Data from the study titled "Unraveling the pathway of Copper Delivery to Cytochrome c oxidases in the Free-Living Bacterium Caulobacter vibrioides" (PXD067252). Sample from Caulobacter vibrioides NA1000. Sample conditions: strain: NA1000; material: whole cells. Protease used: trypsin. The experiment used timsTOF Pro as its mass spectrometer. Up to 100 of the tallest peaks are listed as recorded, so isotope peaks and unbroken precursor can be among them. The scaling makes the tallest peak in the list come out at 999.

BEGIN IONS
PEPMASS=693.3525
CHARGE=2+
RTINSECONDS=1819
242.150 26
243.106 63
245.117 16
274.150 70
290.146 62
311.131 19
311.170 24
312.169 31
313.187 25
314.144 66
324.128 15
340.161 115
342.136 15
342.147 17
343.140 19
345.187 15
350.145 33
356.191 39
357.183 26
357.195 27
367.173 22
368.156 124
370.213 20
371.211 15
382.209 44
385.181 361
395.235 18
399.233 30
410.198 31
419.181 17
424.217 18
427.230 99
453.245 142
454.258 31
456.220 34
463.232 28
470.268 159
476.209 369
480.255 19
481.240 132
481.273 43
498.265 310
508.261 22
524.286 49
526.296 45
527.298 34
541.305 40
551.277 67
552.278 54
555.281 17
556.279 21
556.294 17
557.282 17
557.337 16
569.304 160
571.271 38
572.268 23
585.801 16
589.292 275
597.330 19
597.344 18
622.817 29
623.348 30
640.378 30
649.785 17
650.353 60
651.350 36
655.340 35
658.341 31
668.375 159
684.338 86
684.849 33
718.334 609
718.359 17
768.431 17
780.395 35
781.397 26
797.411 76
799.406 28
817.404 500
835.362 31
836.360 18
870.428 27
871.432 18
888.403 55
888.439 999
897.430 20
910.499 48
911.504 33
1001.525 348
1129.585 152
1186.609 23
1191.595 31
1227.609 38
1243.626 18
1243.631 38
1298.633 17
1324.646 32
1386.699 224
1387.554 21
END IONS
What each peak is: 290.146 [y_2 +DR] | 476.209 [y_4 +GE] | 589.292 [y_5 +I] | 718.334 [y_6 +E] | 817.404 [y_7 +V] | 888.439 [y_8 +A] | 1001.525 [y_9 +I] | 1129.585 [y_10 +Q] | 1186.609 [y_11 +G] | 1243.626 [y_12 +G] | 385.181 [b_5] | 498.265 [b_6 +I] | 569.304 [b_7 +A] | 668.375 [b_8 +V] | 797.411 [b_9 +E] | 910.499 [b_10 +I] | 870.428 [y_8-H2O] | 556.294 [y_10-H2O^2] | 367.173 [b_5-H2O] | 368.156 [b_5-NH3] | 480.255 [b_6-H2O] | 481.240 [b_6-NH3] | 650.353 [b_8-H2O] | 780.395 [b_9-NH3] | 470.268 [a_6] | 541.305 [a_7] | 640.378 [a_8] | 684.849 [parent-NH3^2] | 242.150 [QI internal] | 243.106 [GGQ internal] | 313.187 [QIA internal] | 314.144 [AGGQ internal] | 356.191 [GGQI internal] | 781.397 [b_9-NH3+i] | 871.432 [y_8-H2O+i] | 911.504 [b_10+i]
Sequences that fit:
* AAGGQIAVEIGEDR (0.99)
Modifications: none
Theoretical neutral mass: 1384.6947 Da
Precursor error: -3.0 ppm
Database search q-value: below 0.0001
From protein: Histidine phosphotransferase ChpT (chpT, A0A0H3CDR5)
Residues: 203-216
Organism: Caulobacter vibrioides
Neutral mass: 1384.690 Da
Order taken from the database: G11-E12, D13-R14